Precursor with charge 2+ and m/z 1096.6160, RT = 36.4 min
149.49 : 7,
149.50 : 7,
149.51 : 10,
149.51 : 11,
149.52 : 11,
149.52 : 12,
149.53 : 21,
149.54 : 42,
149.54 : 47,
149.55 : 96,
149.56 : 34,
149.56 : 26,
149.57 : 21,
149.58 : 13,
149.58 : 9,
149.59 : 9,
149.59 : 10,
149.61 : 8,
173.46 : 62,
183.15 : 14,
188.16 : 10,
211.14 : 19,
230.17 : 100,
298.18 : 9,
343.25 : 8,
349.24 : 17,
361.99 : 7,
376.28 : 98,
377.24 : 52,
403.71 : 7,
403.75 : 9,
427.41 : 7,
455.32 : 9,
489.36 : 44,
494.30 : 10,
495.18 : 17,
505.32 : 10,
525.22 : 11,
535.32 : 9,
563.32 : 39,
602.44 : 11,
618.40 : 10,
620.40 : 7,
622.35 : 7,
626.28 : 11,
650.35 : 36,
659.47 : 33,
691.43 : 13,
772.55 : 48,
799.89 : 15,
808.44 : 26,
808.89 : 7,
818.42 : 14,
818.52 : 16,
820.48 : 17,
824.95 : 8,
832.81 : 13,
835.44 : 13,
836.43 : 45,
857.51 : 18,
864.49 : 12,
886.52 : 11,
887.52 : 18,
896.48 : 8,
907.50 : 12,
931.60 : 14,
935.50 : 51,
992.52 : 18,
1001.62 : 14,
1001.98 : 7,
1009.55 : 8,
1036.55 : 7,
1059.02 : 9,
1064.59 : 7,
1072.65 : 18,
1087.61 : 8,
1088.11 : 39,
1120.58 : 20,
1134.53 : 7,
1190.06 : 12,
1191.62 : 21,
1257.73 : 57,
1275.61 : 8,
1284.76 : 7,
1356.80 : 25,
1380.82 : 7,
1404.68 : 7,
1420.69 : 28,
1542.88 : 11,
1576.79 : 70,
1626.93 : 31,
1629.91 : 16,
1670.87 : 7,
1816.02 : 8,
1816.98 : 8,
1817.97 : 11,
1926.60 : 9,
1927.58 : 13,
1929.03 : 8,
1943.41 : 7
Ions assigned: y1 at 376.28; y2 at 489.36; y3 at 602.44; y4 at 659.47; y5 at 772.55; y7 at 1001.62; y8 at 1072.65; y10 at 1257.73; y11 at 1356.80; y12 at 1542.88; y13 at 1629.91; y14 at 1816.02; b1 at 377.24; b2 at 563.32; b3 at 650.35; b4 at 836.43; b5 at 935.50; b6 at 992.52; b7 at 1120.58; b8 at 1191.62; b10 at 1420.69; b4-H2O at 818.42; a1 at 349.24; a2 at 535.32; a3 at 622.35; a4 at 808.44; a5 at 907.50; p-H2O²⁺ at 1087.61; p-NH3²⁺ at 1088.11; tag ion at 230.17
Sequences that fit:
* (+229.16)-FWSWVGQANDIGLLK(+229.16) (prob. 99%)
Modifications: a TMT 6/10/11-plex tag on the N-terminus and a TMT 6/10/11-plex tag on K15 | Calculated mass: 2191.2196 Da | Bonds covered: 13 of 14 | Species: Homo sapiens

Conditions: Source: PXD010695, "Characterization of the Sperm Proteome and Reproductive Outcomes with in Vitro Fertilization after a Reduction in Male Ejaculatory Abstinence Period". Organism: Homo sapiens. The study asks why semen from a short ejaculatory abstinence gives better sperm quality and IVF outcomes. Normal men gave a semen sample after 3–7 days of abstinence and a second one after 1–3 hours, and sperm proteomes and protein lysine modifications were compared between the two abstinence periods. Sample details: material: sperm from semen; clinical group: normal. The proteins had been digested by trypsin. MS2 spectra: HCD, acquired on Orbitrap Fusion.